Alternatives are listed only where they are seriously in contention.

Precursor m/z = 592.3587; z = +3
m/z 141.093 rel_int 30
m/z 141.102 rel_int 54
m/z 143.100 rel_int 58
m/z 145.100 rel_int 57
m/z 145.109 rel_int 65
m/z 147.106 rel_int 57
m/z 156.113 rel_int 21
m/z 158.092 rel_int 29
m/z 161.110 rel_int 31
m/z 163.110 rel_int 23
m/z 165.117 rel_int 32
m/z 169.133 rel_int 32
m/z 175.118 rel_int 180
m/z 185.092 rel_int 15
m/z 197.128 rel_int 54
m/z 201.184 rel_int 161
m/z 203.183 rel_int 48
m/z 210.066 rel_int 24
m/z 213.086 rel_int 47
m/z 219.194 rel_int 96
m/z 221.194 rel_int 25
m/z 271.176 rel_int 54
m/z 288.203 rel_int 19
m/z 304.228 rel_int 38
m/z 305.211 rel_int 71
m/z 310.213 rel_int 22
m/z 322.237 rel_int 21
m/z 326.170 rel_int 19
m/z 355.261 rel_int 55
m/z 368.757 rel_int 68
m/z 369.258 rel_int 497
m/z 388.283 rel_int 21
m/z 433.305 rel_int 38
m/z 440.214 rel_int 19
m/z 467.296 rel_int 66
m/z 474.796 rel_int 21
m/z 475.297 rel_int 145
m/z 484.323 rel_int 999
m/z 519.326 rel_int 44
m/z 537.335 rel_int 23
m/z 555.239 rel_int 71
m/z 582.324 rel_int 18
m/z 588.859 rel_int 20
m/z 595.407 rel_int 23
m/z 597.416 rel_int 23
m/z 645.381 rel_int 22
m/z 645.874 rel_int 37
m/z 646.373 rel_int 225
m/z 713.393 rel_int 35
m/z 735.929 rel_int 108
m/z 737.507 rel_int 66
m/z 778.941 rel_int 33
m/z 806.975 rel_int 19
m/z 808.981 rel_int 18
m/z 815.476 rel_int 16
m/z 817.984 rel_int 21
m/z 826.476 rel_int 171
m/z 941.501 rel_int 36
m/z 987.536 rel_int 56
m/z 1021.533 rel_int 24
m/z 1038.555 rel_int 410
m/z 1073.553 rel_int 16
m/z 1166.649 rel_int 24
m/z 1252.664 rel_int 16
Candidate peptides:
- [+304.2054]-K[+304.2054]PDLNDPVLR, very high, 99%
Calculated monoisotopic mass: 1774.0562 Da | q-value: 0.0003 | Observed mass: 1774.054 Da
Fragment assignments: y1+ (175.12), y2+ (288.20), y4+ (484.32), y6+ (713.39), y7+ (826.48), y8+ (941.50), y9+ (1038.56), b1+ (737.51), b1++ (369.26), b3++ (475.30), b5++ (588.86), b6++ (646.37), y1-NH3+ (158.09), y2-NH3+ (271.18), y4-NH3+ (467.30), y5-NH3+ (582.32), y9-NH3+ (1021.53), b8-NH3++ (735.93), internal PV-CO (169.13), internal PD-CO (185.09), internal PV (197.13), internal PD (213.09), internal PVL (310.21), internal PDL (326.17), internal PDLN (440.21), internal PDLND (555.24), cleaved tag (305.21)

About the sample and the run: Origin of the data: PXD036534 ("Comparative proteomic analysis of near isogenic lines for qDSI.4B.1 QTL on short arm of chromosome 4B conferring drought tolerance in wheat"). organism=Triticum aestivum. Flag leaf protein extracted in SDS buffer, chloroform/methanol precipitated, trypsin digested, reduced/alkylated (TCEP/MMTS), iTRAQ 8-plex labelled and pooled; high-pH C18 fractionation into 12 fractions; nanoLC C18 on Q Exactive HF, data-dependent MS/MS. Sample details: strain: near-isogenic line pair qDSI.4B.1-8; material: flag leaf; time: 7 days after anthesis; fraction: 8. Digested with trypsin. Measured on Q Exactive HF.